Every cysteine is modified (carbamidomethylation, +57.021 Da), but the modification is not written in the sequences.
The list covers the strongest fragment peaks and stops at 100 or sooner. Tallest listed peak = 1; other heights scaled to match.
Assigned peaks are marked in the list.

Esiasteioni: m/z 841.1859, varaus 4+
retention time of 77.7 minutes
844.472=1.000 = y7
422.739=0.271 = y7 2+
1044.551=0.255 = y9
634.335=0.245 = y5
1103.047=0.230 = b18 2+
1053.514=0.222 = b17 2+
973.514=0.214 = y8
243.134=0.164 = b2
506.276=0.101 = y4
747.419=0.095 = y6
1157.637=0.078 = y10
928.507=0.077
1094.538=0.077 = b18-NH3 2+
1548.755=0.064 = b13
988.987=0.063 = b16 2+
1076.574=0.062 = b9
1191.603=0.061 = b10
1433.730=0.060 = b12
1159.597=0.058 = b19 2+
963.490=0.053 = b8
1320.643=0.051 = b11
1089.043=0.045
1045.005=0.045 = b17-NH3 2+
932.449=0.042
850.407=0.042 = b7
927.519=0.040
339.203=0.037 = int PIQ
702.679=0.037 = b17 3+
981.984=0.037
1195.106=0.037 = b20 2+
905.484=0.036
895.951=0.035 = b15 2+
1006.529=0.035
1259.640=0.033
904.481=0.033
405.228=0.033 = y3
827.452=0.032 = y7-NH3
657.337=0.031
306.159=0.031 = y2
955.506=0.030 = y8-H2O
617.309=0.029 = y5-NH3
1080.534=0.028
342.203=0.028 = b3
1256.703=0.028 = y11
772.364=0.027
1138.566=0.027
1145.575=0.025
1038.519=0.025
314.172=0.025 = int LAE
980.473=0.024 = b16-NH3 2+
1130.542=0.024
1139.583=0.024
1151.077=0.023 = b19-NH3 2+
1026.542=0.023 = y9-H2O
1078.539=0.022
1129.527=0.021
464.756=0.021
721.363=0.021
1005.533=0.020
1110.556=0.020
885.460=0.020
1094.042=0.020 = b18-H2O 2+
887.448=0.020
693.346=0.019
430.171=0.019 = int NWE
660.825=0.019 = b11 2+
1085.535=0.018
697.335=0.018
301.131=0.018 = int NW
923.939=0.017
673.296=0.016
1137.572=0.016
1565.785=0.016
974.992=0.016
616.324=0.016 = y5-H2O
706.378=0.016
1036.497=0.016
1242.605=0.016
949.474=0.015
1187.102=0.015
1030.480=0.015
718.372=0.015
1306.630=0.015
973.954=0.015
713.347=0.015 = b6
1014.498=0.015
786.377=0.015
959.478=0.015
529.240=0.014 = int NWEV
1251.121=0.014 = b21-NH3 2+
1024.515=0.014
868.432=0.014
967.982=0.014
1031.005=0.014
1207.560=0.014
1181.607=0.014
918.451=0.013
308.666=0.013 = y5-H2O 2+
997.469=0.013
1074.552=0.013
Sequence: LEVNEQHLLDELDKNWEVLAEPIQTVMR, probability 99%
Modified residues: none; Error: +3.6 ppm; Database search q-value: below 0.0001; Source protein: Adenylosuccinate lyase (purB, A0A6L9JF32); Protein positions: 367-394; Species: Photorhabdus laumondii; Order not fixed by the main ion series: L1-E2, N4-Q6, K14-N15, M27-R28

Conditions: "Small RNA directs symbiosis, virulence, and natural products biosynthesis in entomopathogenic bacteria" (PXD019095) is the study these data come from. Source species: Photorhabdus laumondii. The enzyme used for digestion was trypsin. Run on Q Exactive.